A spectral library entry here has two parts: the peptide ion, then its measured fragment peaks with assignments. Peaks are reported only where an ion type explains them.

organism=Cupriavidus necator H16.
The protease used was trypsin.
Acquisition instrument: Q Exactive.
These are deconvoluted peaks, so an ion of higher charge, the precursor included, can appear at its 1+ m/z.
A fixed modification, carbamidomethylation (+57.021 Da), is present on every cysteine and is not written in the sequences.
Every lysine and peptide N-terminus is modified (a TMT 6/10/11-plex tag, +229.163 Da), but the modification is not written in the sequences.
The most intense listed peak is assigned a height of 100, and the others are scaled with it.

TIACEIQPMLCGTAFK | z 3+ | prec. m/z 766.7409
101.07 15 immonium Q
102.06 12 immonium E
120.08 28 immonium F
133.04 11 immonium C(cam)
201.11 26 internal PM-CO
229.10 35 internal PM
230.17 36 whole tag
331.22 11 b1
342.19 11 internal PML
376.28 52 y1
444.30 17 b2
515.34 32 b3
523.35 44 y2
594.38 26 y3
675.37 27 b4
695.43 12 y4
752.45 31 y5
776.42 15 a5
804.41 100 b5
889.50 9 a6
912.48 29 y6
917.50 42 b6
1017.56 8 a7
1025.57 12 y7
1045.56 48 b7
1142.61 7 b8
1253.66 19 y9
Probability: 99%

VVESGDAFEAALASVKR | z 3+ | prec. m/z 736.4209
102.06 6 immonium E
120.08 26 immonium F
175.12 14 y1
230.17 37 whole tag
301.25 7 a1
329.24 11 b1
428.31 5 b2
789.52 5 y5
816.43 15 b6
887.47 16 b7
1034.54 5 b8
1044.68 11 y8
1391.83 9 y11
1650.91 6 y14
1779.95 5 y15
1879.02 10 y16
2207.25 100 p
Probability: 99%

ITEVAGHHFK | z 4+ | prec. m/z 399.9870
102.06 34 immonium E
110.07 98 immonium H
120.08 26 immonium F
167.09 11 internal GH-CO
195.09 14 internal GH
230.17 85 whole tag
266.13 27 internal AGH
285.14 8 internal HF
315.26 21 a1
343.26 52 b1
376.28 79 y1
426.29 30 b2-H2O
444.30 42 b2
523.35 94 y2
545.35 18 a3
555.34 8 b3-H2O
573.35 72 b3
660.41 100 y3
797.47 12 y4
854.49 11 y5
925.53 43 y6
1024.60 10 y7
Probability: 99%